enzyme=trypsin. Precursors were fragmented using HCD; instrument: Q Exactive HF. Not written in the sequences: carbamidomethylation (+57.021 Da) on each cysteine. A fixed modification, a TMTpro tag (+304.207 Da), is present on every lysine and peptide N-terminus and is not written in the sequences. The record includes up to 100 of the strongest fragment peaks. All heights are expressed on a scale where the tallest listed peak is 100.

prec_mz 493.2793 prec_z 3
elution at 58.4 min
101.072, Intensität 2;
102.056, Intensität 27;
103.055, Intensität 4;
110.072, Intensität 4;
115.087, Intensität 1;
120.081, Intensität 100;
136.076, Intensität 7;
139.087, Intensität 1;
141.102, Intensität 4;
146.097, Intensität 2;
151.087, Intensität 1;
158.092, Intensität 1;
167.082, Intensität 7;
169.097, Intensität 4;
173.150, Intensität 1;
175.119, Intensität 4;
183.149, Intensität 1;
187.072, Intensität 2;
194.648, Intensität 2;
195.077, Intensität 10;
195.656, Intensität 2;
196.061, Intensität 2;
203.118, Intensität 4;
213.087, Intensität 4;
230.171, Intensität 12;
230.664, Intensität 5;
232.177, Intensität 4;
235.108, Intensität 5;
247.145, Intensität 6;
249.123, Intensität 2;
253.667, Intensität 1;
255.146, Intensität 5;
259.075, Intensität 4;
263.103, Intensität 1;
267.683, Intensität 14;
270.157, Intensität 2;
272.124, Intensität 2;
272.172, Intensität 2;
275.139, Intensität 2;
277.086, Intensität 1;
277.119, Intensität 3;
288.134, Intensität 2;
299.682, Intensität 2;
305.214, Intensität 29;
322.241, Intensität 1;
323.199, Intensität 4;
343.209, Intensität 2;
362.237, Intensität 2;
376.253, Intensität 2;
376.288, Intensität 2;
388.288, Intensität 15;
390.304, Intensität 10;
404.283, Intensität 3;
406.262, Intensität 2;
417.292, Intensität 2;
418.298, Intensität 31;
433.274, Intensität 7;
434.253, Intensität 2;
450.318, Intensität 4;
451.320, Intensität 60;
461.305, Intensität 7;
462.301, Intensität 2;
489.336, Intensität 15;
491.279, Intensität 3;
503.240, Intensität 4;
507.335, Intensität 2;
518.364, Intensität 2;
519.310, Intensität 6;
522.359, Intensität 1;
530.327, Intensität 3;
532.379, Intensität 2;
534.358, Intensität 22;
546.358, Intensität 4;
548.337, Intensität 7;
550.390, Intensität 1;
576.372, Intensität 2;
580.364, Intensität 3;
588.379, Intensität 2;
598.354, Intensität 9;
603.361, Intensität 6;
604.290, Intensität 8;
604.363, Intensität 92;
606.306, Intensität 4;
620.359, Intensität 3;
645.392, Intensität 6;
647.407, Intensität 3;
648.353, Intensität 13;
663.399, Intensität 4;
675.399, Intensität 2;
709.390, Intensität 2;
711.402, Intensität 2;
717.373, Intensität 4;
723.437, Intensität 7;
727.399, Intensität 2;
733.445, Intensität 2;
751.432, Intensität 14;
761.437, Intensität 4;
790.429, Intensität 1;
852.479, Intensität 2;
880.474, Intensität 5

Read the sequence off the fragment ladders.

Precursor m/z 493.2793, charge 3+, neutral mass 1476.816 Da.

The y ions, taken from the C-terminus, build up from water plus a proton (19.018):
y1 451.320: +432.302 = K(+304.21)
y2 598.354: +147.034 = M(+15.99)
y3 727.399: +129.045 = E
MH+ - last y ion: 750.42 = an unread stretch

Beginning at a proton (1.007), read the b ions from the N-terminus:
b1 418.298: +417.291 = L/I with the terminal +304.21
b2 489.336: +71.038 = A
b3 604.363: +115.027 = D
b4 751.432: +147.069 = F
b5 880.474: +129.042 = E
Step from the final b ion to the whole peptide (MH+ - H2O): 579.34 = a gap (could be K(+304.21) + M(+15.99), in either order)

IADFEM[+15.9949]K, calculated mass 1476.814 Da, is the peptide that was matched. These steps cannot tell L from I.

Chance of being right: 0.99
Assigned peaks: 102.056 is imm. E | 120.081 is imm. F | 187.072 is int(AD) | 235.108 is int(DF-CO) | 249.123 is int(FE-CO) | 259.075 is int(EM[+15.9949]-H2O) | 263.103 is int(DF) | 267.683 is y2-CH4SO²⁺ | 277.086 is int(EM[+15.9949]) | 277.119 is int(FE) | 299.682 is y2²⁺ | 305.214 is tag ion | 390.304 is a1 | 418.298 is b1 | 451.320 is y1 | 489.336 is b2 | 534.358 is y2-CH4SO | 576.372 is a3 | 598.354 is y2 | 604.363 is b3 | 663.399 is y3-CH4SO | 709.390 is y3-H2O | 723.437 is a4 | 727.399 is y3 | 751.432 is b4 | 852.479 is a5 | 880.474 is b5